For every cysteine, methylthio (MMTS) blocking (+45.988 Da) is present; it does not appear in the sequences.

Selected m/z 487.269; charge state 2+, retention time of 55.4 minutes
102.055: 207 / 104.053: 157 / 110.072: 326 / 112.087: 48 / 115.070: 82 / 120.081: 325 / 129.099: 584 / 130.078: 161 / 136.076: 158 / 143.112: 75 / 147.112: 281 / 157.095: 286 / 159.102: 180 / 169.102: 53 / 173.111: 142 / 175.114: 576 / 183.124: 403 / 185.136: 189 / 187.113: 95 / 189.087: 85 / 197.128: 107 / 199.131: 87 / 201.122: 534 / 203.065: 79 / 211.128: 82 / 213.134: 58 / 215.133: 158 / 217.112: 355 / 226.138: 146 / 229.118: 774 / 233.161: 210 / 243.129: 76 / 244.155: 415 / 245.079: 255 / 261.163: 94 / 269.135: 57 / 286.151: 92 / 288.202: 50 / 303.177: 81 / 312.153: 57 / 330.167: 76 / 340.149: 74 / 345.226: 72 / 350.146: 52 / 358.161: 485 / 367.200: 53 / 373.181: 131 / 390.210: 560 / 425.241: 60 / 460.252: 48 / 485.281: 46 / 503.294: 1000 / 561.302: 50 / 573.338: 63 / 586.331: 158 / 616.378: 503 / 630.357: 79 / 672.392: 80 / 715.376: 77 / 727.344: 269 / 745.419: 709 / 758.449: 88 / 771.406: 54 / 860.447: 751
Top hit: LDEILSQR, probability 0.99
Elemental formula: C41H72N12O15
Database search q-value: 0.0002
Protein: Glutathione S-transferase omega (GSTO2, A0A8V0ZJE0)
Measured neutral mass: 972.523 Da
Labelled peaks: {"102.055": "immonium E", "112.087": "immonium R-NH3", "201.122": "a2", "229.118": "b2", "245.079": "int. DE", "286.151": "y2-NH3", "303.177": "y2", "330.167": "a3", "340.149": "b3-H2O", "358.161": "b3", "373.181": "y3-NH3", "390.210": "y3", "485.281": "y4-H2O", "503.294": "y4", "616.378": "y5", "745.419": "y6", "860.447": "y7"}

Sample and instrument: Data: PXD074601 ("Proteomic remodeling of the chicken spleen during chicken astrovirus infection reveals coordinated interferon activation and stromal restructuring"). The sample is from Gallus gallus. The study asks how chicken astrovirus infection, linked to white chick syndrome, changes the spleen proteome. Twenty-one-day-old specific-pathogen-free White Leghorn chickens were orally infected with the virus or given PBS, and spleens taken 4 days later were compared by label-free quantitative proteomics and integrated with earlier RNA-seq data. Experimental condition: strain: specific-pathogen-free White Leghorn; material: spleen; time: 4 days post-infection. Enzyme: trypsin. MS used: Q Exactive.